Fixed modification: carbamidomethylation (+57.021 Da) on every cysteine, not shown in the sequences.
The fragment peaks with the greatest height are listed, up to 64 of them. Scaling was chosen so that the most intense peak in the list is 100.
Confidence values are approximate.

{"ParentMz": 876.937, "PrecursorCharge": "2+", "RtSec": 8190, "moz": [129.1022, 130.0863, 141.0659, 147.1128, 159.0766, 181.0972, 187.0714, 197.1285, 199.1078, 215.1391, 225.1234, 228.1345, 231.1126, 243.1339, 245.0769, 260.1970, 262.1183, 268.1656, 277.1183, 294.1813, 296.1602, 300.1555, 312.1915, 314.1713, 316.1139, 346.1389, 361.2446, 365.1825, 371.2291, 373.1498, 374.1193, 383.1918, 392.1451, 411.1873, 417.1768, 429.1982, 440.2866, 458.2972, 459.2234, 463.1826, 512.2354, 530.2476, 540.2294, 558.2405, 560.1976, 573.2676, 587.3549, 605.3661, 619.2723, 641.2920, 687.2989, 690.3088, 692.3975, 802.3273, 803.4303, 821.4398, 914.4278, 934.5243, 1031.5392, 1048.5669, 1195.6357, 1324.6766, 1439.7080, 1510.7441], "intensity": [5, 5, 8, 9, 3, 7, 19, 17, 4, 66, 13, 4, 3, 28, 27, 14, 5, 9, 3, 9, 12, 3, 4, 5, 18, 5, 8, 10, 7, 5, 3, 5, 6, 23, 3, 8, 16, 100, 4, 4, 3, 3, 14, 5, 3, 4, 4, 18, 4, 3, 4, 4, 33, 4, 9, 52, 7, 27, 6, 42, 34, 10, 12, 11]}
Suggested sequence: ELADEFNIESFPTLK
Conf.: 99%
Mods: none | Formula: C80H121N17O27 | Matched intensity: 88% | Bond coverage: 13 of 14 | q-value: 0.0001 | Protein: Protein disulfide-isomerase (LOC115582785, A0A671XCS0) | Location: 136-150 | Measured neutral mass: 1751.859 Da | Order not shown by the fragments: E1-L2
Interpreted peaks:
y1 147.1128
y2 260.1970
y3 361.2446
y4 458.2972
y5 605.3661
y6 692.3975
y7 821.4398
y8 934.5243
y9 1048.5669
y10 1195.6357
y11 1324.6766
y12 1439.7080
y13 1510.7441
b2 243.1339
b3 314.1713
b4 429.1982
b5 558.2405
y1-H2O 129.1022
y1-NH3 130.0863
y4-H2O 440.2866
y5-H2O 587.3549
y7-H2O 803.4303
y9-NH3 1031.5392
b2-H2O 225.1234
b3-H2O 296.1602
b4-H2O 411.1873
b5-H2O 540.2294
b6-H2O 687.2989
b7-NH3 802.3273
b8-H2O 914.4278
a2 215.1391
a5 530.2476
int AD-CO 159.0766
int PT-H2O 181.0972
int AD 187.0714
int PT 199.1078
int NI 228.1345
int DE 245.0769
int FN 262.1183
int EF 277.1183
int PTL-H2O 294.1813
int LAD 300.1555
int PTL 312.1915
int ADE 316.1139
int DEF 392.1451
int ADEF 463.1826

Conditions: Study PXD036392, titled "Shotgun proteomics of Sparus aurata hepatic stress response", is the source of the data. Species: Sparus aurata. The sample: material: liver; trial: hypoxia; time: 48 h. Proteolysis was carried out with trypsin. Spectra from Q Exactive.